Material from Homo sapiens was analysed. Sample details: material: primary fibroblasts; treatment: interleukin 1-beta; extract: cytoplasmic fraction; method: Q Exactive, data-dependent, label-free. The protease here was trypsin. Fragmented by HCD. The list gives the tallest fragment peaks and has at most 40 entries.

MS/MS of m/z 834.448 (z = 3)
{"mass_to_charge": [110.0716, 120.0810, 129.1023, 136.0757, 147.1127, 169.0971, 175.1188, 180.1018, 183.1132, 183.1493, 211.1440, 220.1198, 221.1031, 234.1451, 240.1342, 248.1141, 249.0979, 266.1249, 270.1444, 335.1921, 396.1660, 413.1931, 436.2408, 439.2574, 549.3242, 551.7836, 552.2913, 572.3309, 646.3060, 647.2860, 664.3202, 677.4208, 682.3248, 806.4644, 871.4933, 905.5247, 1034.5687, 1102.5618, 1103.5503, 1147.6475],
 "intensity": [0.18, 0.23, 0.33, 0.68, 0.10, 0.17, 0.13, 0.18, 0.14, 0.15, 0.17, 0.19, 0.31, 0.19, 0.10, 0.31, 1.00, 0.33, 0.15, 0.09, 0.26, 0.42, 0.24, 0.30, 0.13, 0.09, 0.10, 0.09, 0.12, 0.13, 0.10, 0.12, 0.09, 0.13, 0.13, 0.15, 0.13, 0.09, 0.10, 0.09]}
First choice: QHFPATPLLDYALEVEKITTSK
Confidence: 0.99
Alternatives: none in contention
Formula: C115H181N27O35; Calculated mass: 2500.3213 Da; Matched intensity: 80%; Cleavages seen: 13 of 21; Protein match: ATP-citrate synthase (ACLY, P53396); Taxon: Homo sapiens
Peak assignments:
147.1127,y1
234.1451,y2
335.1921,y3
436.2408,y4
549.3242,y5
677.4208,y6
806.4644,y7
905.5247,y8
1034.5687,y9
1147.6475,y10
266.1249,b2
413.1931,b3
682.3248,b6
129.1023,y1-H2O
248.1141,b2-H2O
249.0979,b2-NH3
396.1660,b3-NH3
664.3202,b6-H2O
1102.5618,b10-H2O
1103.5503,b10-NH3
551.7836,b10-H2O^2+
169.0971,int PA
183.1493,int PL-CO
211.1440,int PL
270.1444,int PAT
439.2574,int PLLD
110.0716,imm H
120.0810,imm F
136.0757,imm Y